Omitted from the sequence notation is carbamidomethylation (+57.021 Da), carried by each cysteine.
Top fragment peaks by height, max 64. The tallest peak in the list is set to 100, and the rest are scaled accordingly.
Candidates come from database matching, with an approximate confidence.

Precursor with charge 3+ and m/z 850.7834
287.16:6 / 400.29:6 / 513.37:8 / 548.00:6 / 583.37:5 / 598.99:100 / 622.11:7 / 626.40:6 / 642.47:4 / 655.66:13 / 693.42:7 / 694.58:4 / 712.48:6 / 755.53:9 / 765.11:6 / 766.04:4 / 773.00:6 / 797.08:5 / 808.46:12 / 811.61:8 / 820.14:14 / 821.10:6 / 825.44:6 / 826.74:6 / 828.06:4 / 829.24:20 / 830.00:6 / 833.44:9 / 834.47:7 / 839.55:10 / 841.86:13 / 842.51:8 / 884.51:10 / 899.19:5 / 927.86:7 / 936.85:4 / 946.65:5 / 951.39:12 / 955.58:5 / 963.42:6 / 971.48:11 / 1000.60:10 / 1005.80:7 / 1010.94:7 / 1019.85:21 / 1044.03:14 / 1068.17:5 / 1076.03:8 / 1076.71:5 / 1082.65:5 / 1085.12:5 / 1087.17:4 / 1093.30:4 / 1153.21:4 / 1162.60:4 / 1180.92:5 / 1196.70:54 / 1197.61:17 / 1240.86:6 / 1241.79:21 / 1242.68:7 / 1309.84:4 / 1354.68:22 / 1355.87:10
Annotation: b3 287.16, b4 400.29, b5 513.37, y10^2 598.99, b6 626.40, y11^2 655.66, y6 693.42, b7 755.53, y7 808.46, y14^2 841.86, y8 971.48, b9 1000.60, y17^2 1019.85, y9-NH3 1082.65, y10 1196.70, y10 iso1 1197.61, b11 1241.79, b11 iso1 1242.68, y11 1309.84, b12 1354.68, b12 iso1 1355.87
Peptide: [+43.0058]-SVGLIIENMQLLPQYDAFTNLK (prob. 85%); alternatively another sequence or form (prob. 15%)
Calculated monoisotopic mass: 2549.3200 Da; Error: +3.3 ppm; Matched intensity: 55%; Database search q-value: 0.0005; Species: Bacillus subtilis; Observed mass: 2549.328 Da; Order taken from the database: S1-G3, Q10-L11, P13-Q14, A17-K22

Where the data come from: Sample source (organism): Bacillus subtilis subsp. subtilis str. 168. Recorded for this sample: strain: 168 trp+; material: cells; extract: Lys-C digest; method: LTQ Orbitrap Elite, CID. The method of fragmentation was CID. Low-resolution MS/MS; allow 0.5 m/z on fragment masses.